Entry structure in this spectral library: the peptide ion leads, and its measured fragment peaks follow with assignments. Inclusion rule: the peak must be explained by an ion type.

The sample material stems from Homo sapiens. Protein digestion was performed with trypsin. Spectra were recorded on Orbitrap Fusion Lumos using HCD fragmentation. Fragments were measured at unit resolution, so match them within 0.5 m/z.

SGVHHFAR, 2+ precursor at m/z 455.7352
110.24 | 33 <H immonium>
120.13 | 16 <F immonium>
175.12 | 37 <y1>
226.12 | 7 <b3-H2O>
229.18 | 7 <y2-NH3>
244.11 | 20 <b3>
246.16 | 12 <y2>
265.72 | 32 <y4^2>
334.34 | 100 <y5^2>
353.24 | 18 <a4>
363.23 | 21 <b4-H2O>
381.26 | 19 <b4>
393.25 | 41 <y3>
394.41 | 13 <y3 13C>
412.33 | 15 <y7^2>
446.85 | 15 <p-H2O^2>
490.28 | 8 <a5>
530.30 | 100 <y4>
531.25 | 28 <y4 13C>
665.32 | 10 <b6>
667.31 | 41 <y5>
668.27 | 17 <y5 13C>
718.35 | 10 <b7-H2O>
Assignment confidence: 0.99

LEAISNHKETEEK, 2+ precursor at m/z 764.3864
129.15 | 32 <y1-H2O>
243.14 | 57 <b2>
314.15 | 60 <b3>
506.33 | 24 <y4>
551.45 | 24 <y9^2>
607.88 | 46 <y10^2>
618.28 | 21 <y5-NH3>
635.07 | 38 <y5>
643.66 | 100 <y11^2>
755.51 | 70 <p-H2O^2>
1022.56 | 21 <b9>
1101.51 | 59 <y9>
1102.48 | 22 <y9 13C>
Assignment confidence: 0.99